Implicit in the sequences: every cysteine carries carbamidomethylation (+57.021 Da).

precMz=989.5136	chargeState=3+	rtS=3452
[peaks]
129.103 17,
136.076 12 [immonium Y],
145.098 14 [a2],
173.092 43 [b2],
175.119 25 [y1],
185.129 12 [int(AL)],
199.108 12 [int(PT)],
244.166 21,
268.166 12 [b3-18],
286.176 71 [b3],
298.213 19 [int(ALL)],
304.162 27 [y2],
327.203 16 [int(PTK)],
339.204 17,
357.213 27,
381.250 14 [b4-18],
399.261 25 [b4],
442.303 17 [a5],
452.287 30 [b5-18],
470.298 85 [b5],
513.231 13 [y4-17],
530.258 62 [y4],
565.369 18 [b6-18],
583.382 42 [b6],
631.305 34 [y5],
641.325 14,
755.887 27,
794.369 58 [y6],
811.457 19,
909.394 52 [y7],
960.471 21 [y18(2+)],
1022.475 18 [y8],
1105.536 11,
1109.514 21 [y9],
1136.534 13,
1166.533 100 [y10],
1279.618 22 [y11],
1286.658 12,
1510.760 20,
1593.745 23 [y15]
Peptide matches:
* TALLAIIGFM(+15.99)PTKGEGAIGSLDYTPEER (prob. 0.75)
* TALIAIIGFM(+15.99)PTKGEGAIGSLDYTPEER (prob. 0.25)
Leucine and isoleucine cannot be told apart here.
Neutral mass: 2965.519 Da

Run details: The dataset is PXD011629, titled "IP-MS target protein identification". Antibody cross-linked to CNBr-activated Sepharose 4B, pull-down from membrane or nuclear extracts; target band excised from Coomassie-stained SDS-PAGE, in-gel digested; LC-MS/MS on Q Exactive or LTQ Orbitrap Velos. Experimental condition: material: SDS-PAGE gel band of immunoprecipitate; treatment: immunoprecipitation with monoclonal antibody; extract: antibody pull-down, in-gel digest. Protease for the digest: trypsin. Precursor fragmentation: HCD.